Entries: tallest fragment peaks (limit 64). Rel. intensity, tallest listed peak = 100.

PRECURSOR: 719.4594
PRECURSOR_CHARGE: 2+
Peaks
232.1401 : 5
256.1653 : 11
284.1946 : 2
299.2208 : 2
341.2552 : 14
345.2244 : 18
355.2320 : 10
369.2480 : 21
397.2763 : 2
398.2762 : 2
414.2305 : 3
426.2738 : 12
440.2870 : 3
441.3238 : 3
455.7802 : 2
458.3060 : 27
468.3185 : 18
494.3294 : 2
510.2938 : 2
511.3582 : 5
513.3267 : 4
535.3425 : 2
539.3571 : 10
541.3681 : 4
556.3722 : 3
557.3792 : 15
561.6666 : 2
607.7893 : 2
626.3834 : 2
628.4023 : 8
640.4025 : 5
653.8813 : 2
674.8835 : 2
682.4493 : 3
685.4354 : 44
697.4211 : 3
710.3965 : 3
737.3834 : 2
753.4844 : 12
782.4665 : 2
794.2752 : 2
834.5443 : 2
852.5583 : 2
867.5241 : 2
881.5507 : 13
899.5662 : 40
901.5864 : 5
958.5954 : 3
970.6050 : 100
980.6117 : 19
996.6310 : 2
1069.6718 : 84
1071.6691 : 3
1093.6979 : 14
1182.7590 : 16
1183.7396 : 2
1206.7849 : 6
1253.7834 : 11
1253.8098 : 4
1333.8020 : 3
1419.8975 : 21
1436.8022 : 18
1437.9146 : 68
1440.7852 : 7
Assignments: y2 +GR at 232.1401 | y3 +L at 345.2244 | y4 +L at 458.3060 | y5 +V at 557.3792 | y6 +Q at 685.4354 | y7 +K[hydroxyisobutyryl] at 899.5662 | y8 +A at 970.6050 | y9 +V at 1069.6718 | y9++ at 535.3425 | y10 +I at 1182.7590 | y11 +A at 1253.7834 | b3 +LAA at 256.1653 | b4 +I at 369.2480 | b5 +V at 468.3185 | b6 +A at 539.3571 | b7 +K[hydroxyisobutyryl] at 753.4844 | b8 +Q at 881.5507 | b9 +V at 980.6117 | b10 +L at 1093.6979 | b11 +L at 1206.7849 | a4 at 341.2552 | a6 at 511.3582 | precursor at 1437.9146 | internal-AIV at 284.1946 | internal-AAIV at 355.2320
Rank 1: LAAIVAK[hydroxyisobutyryl]QVLLGR (probable, 90%)
Modifications: hydroxyisobutyrylation on K7; Theoretical neutral mass: 1436.9079 Da; Precursor mass error: -2.5 ppm; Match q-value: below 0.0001

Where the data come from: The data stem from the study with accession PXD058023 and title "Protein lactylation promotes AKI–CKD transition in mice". Sample origin: Mus musculus. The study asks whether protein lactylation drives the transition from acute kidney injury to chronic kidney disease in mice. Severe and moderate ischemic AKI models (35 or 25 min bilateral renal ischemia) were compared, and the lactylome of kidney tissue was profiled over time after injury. Experimental condition: material: kidney. Proteolysis was carried out with trypsin. Which instrument? timsTOF Pro. The peak lists were processed by MaxQuant, which moves fragments of known charge to their 1+ m/z.